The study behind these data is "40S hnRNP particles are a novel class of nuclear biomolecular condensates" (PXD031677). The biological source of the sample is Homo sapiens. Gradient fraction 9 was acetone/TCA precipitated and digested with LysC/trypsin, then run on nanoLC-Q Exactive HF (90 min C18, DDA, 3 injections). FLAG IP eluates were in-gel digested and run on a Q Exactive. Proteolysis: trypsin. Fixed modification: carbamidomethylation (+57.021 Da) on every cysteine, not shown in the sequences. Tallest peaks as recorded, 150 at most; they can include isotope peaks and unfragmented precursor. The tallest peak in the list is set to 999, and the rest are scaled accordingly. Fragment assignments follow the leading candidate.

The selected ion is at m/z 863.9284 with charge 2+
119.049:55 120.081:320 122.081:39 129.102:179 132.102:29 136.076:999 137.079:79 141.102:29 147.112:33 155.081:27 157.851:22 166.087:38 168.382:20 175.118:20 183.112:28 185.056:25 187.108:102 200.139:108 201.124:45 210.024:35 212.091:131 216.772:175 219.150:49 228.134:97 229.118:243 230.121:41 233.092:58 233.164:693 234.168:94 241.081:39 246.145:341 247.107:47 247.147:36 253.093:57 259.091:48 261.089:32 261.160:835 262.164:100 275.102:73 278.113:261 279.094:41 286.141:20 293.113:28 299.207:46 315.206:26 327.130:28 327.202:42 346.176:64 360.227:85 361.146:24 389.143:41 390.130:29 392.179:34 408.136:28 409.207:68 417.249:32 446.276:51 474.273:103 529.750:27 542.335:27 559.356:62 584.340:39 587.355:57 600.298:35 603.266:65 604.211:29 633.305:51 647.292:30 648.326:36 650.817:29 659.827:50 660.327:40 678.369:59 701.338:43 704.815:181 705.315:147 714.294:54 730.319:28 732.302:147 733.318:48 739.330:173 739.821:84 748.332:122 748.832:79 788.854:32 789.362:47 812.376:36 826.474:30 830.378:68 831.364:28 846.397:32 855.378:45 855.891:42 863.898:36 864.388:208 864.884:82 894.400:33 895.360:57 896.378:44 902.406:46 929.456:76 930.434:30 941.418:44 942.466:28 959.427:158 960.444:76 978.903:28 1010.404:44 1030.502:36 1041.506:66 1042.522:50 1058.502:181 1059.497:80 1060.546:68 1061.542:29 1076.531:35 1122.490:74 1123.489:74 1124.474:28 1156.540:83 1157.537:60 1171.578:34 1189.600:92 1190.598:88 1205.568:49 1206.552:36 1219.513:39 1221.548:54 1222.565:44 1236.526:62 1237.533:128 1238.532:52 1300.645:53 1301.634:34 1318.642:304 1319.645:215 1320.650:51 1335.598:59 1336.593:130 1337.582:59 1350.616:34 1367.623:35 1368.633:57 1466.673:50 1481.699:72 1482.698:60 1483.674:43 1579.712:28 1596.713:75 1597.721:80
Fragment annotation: 120.08 -> Imm-F, 132.10 -> y1, 136.08 -> Imm-Y, 137.08 -> Imm-Y+i, 228.13 -> y2-H2O, 229.12 -> y2-NH3, 230.12 -> y2-NH3+i, 233.16 -> a2, 234.17 -> a2+i, 241.08 -> int EE-H2O, 246.15 -> y2, 247.15 -> y2+i, 259.09 -> int EE, 261.16 -> b2, 262.16 -> b2+i, 275.10 -> int EY-H2O, 278.11 -> int YN, 293.11 -> int EY, 299.21 -> int GIK, 327.20 -> int VGGI, 360.23 -> b3, 392.18 -> y3-NH3, 409.21 -> y3, 417.25 -> b4, 446.28 -> a5, 474.27 -> b5, 559.36 -> a6, 587.36 -> b6, 647.29 -> y11-NH3²⁺, 650.82 -> b12-H2O²⁺, 659.83 -> b12²⁺, 660.33 -> b12²⁺+i, 789.36 -> b14-H2O²⁺, 826.47 -> b8-H2O, 1060.55 -> b10, 1061.54 -> b10+i, 1122.49 -> y9-H2O, 1123.49 -> y9-NH3, 1171.58 -> b11-H2O, 1189.60 -> b11, 1190.60 -> b11+i, 1300.65 -> b12-H2O, 1318.64 -> b12, 1319.65 -> b12+i, 1320.65 -> b12+2i, 1350.62 -> y12-NH3, 1367.62 -> y12, 1368.63 -> y12+i, 1466.67 -> y13, 1481.70 -> b13, 1482.70 -> b13+i, 1596.71 -> y14-NH3, 1597.72 -> y14-NH3+i
Shortlist:
1) IFVGGIKEDTEEYNL, 0.99
PTMs: none; Formula: C78H119N17O27; Monoisotopic mass: 1725.8461 Da; Organism: Homo sapiens; Observed mass: 1725.842 Da; Specificity: one end was not made by the enzyme; Residues the ladder does not order: I1-F2, K7-T10